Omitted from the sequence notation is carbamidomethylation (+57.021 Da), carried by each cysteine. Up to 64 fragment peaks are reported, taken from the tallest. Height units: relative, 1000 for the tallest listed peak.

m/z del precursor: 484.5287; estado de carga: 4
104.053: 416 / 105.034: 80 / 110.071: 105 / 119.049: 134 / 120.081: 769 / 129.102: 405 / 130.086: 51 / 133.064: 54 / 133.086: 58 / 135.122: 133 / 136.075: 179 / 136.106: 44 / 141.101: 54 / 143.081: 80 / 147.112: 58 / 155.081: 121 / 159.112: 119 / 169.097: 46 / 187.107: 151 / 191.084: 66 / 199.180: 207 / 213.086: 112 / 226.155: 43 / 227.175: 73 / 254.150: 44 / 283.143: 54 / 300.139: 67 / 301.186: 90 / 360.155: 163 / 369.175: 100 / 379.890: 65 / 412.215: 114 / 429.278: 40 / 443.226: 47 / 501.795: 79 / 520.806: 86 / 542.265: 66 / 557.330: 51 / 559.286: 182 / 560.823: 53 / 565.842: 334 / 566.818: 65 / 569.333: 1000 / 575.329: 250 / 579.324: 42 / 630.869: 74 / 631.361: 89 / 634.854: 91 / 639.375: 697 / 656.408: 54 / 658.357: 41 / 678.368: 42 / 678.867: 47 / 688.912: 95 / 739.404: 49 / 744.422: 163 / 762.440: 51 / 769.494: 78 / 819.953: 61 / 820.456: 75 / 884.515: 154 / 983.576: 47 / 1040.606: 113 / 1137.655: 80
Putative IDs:
- KAPDFVFYAPRLRINK (confidence 90%)
Chemical formula: C92H143N25O21 | Monoisotopic mass: 1934.0890 Da | Share of listed intensity explained: 41% | Backbone bonds with an ion: 7 of 15 | Neutral mass: 1934.086 Da
Ions assigned:
147.112,y1+
565.842,y9++
639.375,y10++
688.912,y11++
762.440,y12++
819.953,y13++
579.324,y14+++
412.215,b4+
559.286,b5+
658.357,b6+
129.102,y1-H2O+
130.086,y1-NH3+
557.330,y9-NH3++
630.869,y10-NH3++
542.265,b5-NH3+
360.155,internal PDF
120.081,imm. F
136.075,imm. Y
820.456,y13++ isotope

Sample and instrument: Sample species: Homo sapiens. The digestion used trypsin. Which fragmentation method? HCD.